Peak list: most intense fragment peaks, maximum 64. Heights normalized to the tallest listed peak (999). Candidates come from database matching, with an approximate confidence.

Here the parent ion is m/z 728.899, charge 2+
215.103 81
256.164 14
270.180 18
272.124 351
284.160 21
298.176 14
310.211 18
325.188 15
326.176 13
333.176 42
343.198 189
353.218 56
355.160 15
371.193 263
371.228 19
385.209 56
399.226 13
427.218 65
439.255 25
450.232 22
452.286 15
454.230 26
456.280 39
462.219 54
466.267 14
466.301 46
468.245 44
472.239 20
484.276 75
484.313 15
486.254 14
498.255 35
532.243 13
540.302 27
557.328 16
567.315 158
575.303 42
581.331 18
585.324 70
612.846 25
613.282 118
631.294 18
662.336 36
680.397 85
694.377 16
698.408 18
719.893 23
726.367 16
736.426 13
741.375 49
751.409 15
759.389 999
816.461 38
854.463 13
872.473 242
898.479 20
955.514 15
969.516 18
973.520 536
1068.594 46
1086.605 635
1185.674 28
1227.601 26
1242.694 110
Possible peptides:
* DVGVLTIPSLEADK 99%
Mods: none
Calculated monoisotopic mass: 1455.7821 Da
Matched intensity: 87%
Cleavages seen: 10 of 13
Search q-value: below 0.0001
Residues the ladder does not order: D1-V2, A12-K14
What each peak is: 333.18 [y3], 462.22 [y4], 575.30 [y5], 662.34 [y6], 759.39 [y7], 872.47 [y8], 973.52 [y9], 1086.61 [y10], 1185.67 [y11], 1242.69 [y12], 215.10 [b2], 272.12 [b3], 371.19 [b4], 484.28 [b5], 585.32 [b6], 698.41 [b7], 741.38 [y7-H2O], 854.46 [y8-H2O], 955.51 [y9-H2O], 1068.59 [y10-H2O], 612.85 [y12-H2O²⁺], 466.27 [b5-H2O], 567.32 [b6-H2O], 680.40 [b7-H2O], 343.20 [a4], 456.28 [a5], 557.33 [a6], 719.89 [precursor-H2O²⁺], 256.16 [internal VGV], 270.18 [internal GVL], 298.18 [internal IPS], 371.23 [internal GVLT], 399.23 [internal TIPS], 427.22 [internal PSLE], 498.26 [internal PSLEA], 613.28 [internal PSLEAD]

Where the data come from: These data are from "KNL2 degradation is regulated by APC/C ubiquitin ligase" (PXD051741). Origin (species): Arabidopsis thaliana. Sample details: extract: IgG bead affinity purification, in-gel tryptic digest. Protease: trypsin. MS used: maXis.